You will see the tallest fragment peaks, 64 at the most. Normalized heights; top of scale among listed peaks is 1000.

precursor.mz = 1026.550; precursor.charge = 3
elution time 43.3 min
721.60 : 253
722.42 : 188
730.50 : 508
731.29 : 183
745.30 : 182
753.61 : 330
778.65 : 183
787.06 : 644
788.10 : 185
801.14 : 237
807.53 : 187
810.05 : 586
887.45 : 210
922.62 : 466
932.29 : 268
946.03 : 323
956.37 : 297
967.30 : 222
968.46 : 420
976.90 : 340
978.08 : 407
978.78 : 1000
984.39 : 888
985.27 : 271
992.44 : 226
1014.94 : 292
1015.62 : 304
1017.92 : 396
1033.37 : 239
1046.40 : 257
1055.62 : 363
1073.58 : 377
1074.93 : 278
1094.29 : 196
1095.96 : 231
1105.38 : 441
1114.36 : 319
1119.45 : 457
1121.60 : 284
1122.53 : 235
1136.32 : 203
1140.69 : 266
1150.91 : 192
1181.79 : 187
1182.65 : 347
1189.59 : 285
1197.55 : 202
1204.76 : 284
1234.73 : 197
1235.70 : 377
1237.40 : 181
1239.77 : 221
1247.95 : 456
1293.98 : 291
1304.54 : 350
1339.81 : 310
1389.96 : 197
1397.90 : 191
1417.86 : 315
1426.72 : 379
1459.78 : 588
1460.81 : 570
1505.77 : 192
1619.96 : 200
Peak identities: 807.53 y7, 1121.60 y10 +SNL, 1234.73 y11 +L, 1459.78 y14 +PGA, 730.50 y14²⁺, 1055.62 y20²⁺, 1105.38 y21²⁺ +V, 1140.69 y22²⁺ +A, 1197.55 y23²⁺ +L, 1247.95 y24²⁺ +T, 1304.54 y25²⁺ +L, 1339.81 y26²⁺ +A, 968.46 b10, 1505.77 b15, 753.61 b15²⁺, 810.05 b16²⁺ +L, 922.62 b19²⁺ +PGA, 1136.32 b23²⁺, 1237.40 b25²⁺ +SD, 1293.98 b26²⁺ +L, 1397.90 b28²⁺ +HA, 801.14 b16-H2O²⁺, 787.06 y15²⁺ or b24³⁺, 932.29 b28³⁺ or y27³⁺, 1122.53 y10 iso1, 1460.81 y14 iso1
Call: KVGDALTLAVGHLDDLPGALSNLSDLHAHK
Probability correct: 99%
Modified residues: none
Molecular formula: C135H221N39O43
Theoretical neutral mass: 3076.6305 Da
Share of listed intensity explained: 43%
Neutral mass: 3076.628 Da
Order not shown by the fragments: K1-D4, G11-D15, P17-A19, S21-L23, S24-D25, H27-A28, H29-K30

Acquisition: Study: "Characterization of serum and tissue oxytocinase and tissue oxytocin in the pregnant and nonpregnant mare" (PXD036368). Organism of origin: Equus caballus. Cleaved with trypsin. For these measurements the instrument was Orbitrap Fusion. Fragment masses are of low resolution, good to about 0.5 m/z.